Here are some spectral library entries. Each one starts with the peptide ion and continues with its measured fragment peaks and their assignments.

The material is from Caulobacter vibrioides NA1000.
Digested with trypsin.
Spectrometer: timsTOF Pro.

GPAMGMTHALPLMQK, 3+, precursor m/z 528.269
258.143 9 y2-NH3
275.185 11
281.157 12
320.112 9 int. MGM
321.161 9
343.180 7
362.206 14
366.172 21
366.207 7
370.155 17 int. MTH
379.163 9
384.659 15
392.168 11 b8++
401.268 13
403.148 8
404.185 14
406.209 7 y3
412.193 9
419.680 9
423.086 11
447.249 8
449.650 10
451.664 10
454.225 15
457.193 15
462.126 10
467.031 10
469.269 15 y8++
470.241 16 int. PLMQ
477.735 14
492.190 8
494.332 8
496.238 11
498.212 8
509.601 16
511.287 14
514.935 11
516.151 11
529.967 17
532.277 12
547.229 9
552.796 10
559.215 8
561.213 9
565.784 11
567.220 9
571.240 7
572.304 8
589.286 13
598.344 15
598.820 9
600.329 7
603.253 8
603.316 7
608.316 10
611.257 8
612.297 16
613.250 15
613.824 46 y11++
616.352 100 y5
617.337 8
618.343 17
629.249 9
631.324 11
632.359 9
637.343 8
646.329 10
660.269 9
670.342 9 y12-H2O++
672.800 10
673.334 8
678.369 8
679.343 21 y12++
679.834 8
679.859 12
684.400 9
692.211 9
693.328 8
700.294 18
707.350 7
718.326 7
719.868 14
720.352 12
725.319 15
726.216 12
729.442 7 y6
735.403 11
742.342 18
763.385 9 y14++
814.371 16
871.463 9
938.523 7
968.426 19
986.515 8
1022.378 10
1023.533 9
1037.583 41
1083.527 8
1169.616 25 y10
1428.717 60 y13
Chance of being right: 99%

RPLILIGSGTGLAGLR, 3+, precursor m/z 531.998
211.142 3 int. PL
271.178 4 y2-NH3
277.098 3
283.712 3
284.195 3 int. LIG
293.157 3
308.189 3
311.149 3
324.128 3
328.199 4 y3-NH3
339.254 3 a3
340.259 9 int. LIL
342.145 3
342.218 4
345.223 20 y3
353.218 2
356.161 3
363.714 5 y8-H2O++
367.242 26 b3
369.250 3
370.212 2
380.194 3
382.268 4 b7++
384.184 2
385.209 3
394.285 3
398.200 7
400.253 3
403.272 4
416.260 45 y4
418.726 4
427.233 5
431.746 2
435.310 3
437.305 2
445.292 2 b9-H2O++
445.776 5 b9-NH3++
452.332 18 a4
462.317 3 b4-H2O
470.247 2
473.818 3
480.329 33 b4
482.315 3
487.249 3
490.810 5
495.819 4
504.816 3 b10++
511.652 3
515.316 2
516.276 4
516.658 4
529.350 13 y5
547.410 2
552.312 3
558.331 2
565.422 35
568.359 3
570.351 3
576.410 3
579.410 2
581.371 3
584.284 2
586.366 73 y6
593.382 5
593.411 100 b5
623.886 4
650.439 6
657.351 2
665.382 3
678.498 35 a6
687.408 13 y7
687.435 4
706.491 40 b6
727.433 3
744.433 29 y8
746.443 6
746.490 2 b7-NH3
763.522 14 b7
780.545 2
813.453 10 y9-H2O
814.491 2
822.553 6 a8
831.465 21 y9
833.553 4
836.429 2
850.516 3
850.547 5 b8
852.468 6
870.480 21 y10-H2O
880.598 3
888.490 43 y10
907.566 5 b9
908.569 6 b9 iso1
944.611 7
980.614 2
983.562 2 y11-H2O
1001.557 4 y11
1047.642 2 b11-H2O
1072.452 2
1527.975 14
Chance of being right: 99%

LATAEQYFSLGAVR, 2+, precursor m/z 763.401
213.084 7
229.117 8
238.112 10
268.166 16 b3-H2O
269.163 7
275.103 6
293.110 5
313.183 7
319.181 7
323.160 6
331.234 6
339.205 6 b4-H2O
345.222 9 y3
346.202 6
395.159 11
402.243 32 y4
422.175 7
430.185 10
431.199 6
440.261 9
441.215 9
451.182 7
458.257 6
462.239 6
468.242 13 b5-H2O
486.247 11 b5
504.250 7
511.197 7
512.767 6
515.334 6 y5
516.335 9
517.227 7
522.285 6
530.251 12
539.286 9
541.230 12
543.259 12
543.283 9
547.184 6
549.847 6
577.311 7
596.301 11 b6-H2O
599.308 8
600.321 24
602.364 34 y6
607.293 10
610.294 13
614.322 9 b6
614.354 6
618.797 6
620.812 6 y11++
627.736 10
634.292 6
638.258 6
639.804 6
640.320 6
668.350 6
689.684 8
692.811 6
702.355 7
706.348 6
707.350 11
712.373 8
719.294 7
723.407 6
730.713 6
740.411 6
745.089 6
748.321 6
749.388 17 a7
749.434 39 y7
754.879 8 prec-NH3++
756.318 6
765.772 7
773.402 13
777.372 12 b7
797.438 6
845.913 6
860.451 6
870.463 6
879.394 8
892.972 7
893.942 7
907.464 6
912.485 37 y8
912.510 41
914.490 10
941.975 6
950.402 8
964.982 8
1031.416 9
1033.012 9
1038.515 7
1040.560 15 y9
1136.587 6
1169.591 35 y10
1183.588 6
1240.638 19 y11
1341.686 17 y12
1524.792 100
Chance of being right: 99%